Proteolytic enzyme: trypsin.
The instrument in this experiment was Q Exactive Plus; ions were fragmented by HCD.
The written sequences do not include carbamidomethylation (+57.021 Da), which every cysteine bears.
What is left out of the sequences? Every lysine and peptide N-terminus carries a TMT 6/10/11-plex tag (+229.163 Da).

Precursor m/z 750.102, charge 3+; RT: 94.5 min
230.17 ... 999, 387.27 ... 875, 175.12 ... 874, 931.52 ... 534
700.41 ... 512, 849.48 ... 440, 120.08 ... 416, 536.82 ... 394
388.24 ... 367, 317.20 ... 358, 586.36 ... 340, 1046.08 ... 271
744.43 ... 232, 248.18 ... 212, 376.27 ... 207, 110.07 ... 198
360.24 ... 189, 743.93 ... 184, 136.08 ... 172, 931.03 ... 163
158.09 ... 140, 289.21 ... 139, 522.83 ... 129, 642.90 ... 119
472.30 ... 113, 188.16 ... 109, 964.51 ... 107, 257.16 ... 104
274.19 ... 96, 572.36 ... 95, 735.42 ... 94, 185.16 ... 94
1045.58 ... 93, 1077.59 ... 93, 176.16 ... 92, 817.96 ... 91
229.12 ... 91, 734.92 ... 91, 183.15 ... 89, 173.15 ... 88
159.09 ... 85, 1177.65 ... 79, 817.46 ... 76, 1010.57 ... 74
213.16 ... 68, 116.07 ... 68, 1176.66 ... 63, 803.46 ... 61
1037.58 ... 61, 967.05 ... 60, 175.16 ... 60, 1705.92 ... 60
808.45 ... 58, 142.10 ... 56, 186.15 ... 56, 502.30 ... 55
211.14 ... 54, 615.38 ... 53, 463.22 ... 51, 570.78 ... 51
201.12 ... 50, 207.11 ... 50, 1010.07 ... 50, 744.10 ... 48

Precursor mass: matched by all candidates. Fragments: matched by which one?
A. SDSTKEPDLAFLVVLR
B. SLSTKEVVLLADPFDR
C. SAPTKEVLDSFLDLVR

Choose C, SAPTKEVLDSFLDLVR.

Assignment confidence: 99%
Peak assignments:
m/z 230.17: whole tag
m/z 387.27: y3
m/z 175.12: y1
m/z 931.52: b13++
m/z 700.41: b9++
m/z 849.48: y7
m/z 120.08: imm F
m/z 536.82: b6++
m/z 388.24: b2
m/z 317.20: b1
m/z 586.36: b7++
m/z 744.43: precursor-NH3+++
m/z 360.24: a2
m/z 743.93: b10++
m/z 931.03: y14++
m/z 158.09: y1-NH3
m/z 289.21: a1
m/z 642.90: b8++
m/z 472.30: b5++
m/z 964.51: y8
m/z 257.16: y2-NH3
m/z 274.19: y2
m/z 735.42: b10-H2O++ M+1
m/z 185.16: int VL-CO
m/z 1077.59: y9
m/z 817.96: b11++ M+1
m/z 229.12: int EV
m/z 734.92: b10-H2O++
m/z 1177.65: y10 M+1
m/z 817.46: b11++
m/z 213.16: int VL
m/z 1176.66: y10
m/z 808.45: b11-H2O++
m/z 502.30: y4
m/z 615.38: y5
m/z 463.22: int LDSF
m/z 201.12: int EV-CO
m/z 744.10: precursor-H2O+++